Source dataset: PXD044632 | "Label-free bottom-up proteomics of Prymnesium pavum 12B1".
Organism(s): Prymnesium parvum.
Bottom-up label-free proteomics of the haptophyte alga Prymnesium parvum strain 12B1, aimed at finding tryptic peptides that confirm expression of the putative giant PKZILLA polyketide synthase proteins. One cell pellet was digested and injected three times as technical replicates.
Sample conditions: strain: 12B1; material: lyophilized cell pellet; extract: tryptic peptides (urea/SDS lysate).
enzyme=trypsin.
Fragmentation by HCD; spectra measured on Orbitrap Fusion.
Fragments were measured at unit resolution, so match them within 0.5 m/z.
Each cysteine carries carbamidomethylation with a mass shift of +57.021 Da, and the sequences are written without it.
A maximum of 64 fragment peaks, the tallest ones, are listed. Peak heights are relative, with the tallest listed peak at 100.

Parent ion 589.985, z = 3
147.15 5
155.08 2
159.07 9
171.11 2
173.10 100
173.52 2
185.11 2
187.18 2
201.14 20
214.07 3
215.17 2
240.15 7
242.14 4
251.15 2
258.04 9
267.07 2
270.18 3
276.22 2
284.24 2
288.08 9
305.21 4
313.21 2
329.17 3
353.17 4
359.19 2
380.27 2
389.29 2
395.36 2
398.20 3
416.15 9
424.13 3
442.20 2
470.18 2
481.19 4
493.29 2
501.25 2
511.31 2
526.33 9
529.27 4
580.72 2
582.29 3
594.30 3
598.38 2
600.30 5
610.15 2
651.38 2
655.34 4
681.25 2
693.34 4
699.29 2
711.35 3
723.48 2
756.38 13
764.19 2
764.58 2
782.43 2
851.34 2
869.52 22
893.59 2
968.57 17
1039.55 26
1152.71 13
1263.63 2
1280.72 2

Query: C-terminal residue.
Lysine, written K.

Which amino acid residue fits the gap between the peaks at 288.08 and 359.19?
Gap 71.11: alanine (A), residue mass 71.04.

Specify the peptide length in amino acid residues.
The peptide is 16 residues long.

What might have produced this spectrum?
TVSAEQLAVLTEHLEK (very high)

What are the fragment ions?
147.15 y1; 276.22 y2; 389.29 y3; 526.33 y4; 655.34 y5; 756.38 y6; 869.52 y7; 968.57 y8; 1039.55 y9; 1152.71 y10; 1280.72 y11; 201.14 b2; 288.08 b3; 359.19 b4; 258.04 y2-18; 511.31 y9-18(2+); 270.18 b3-18; 470.18 b5-18; 711.35 b7-18; 782.43 b8-18; 173.10 a2

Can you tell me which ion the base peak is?
The peak at m/z 173.10 is the ion a2, which here means the first 2 residues (TV), charge 1+, minus CO.

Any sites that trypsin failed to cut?
No, none.

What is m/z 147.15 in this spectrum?
m/z 147.15 represents y1, namely the last residue (K), charge 1+.

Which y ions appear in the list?
y1, y2, y3, y4, y5, y6, y7, y8, y9, y10 and y11.